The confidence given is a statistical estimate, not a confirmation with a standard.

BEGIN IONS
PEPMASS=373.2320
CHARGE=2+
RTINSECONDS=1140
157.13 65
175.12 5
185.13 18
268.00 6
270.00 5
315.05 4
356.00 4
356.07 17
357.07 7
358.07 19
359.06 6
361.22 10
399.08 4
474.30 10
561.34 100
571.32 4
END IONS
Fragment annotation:
175.12,y1+ +R
361.22,y3+ +SV
474.30,y4+ +L
561.34,y5+ +S
185.13,b2+ +AI
157.13,a2+
Peptide call: AISLSVR (confidence 0.98)
Modifications: none; Molecular formula: C32H60N10O10; Monoisotopic mass: 744.4494 Da; Precursor mass error: +0.1 ppm; Intensity explained: 73%; Bonds covered: 4 of 6; Species: Escherichia coli; Precursor neutral mass: 744.449 Da; Residues the ladder does not order: A1-I2, S5-V6

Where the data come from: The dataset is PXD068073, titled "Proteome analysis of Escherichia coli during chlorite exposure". Taxonomy: Escherichia coli. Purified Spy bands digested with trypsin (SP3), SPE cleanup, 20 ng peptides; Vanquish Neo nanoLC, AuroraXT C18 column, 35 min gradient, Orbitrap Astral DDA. Protein digestion was performed with trypsin. Measurements were performed with Orbitrap Astral as the instrument.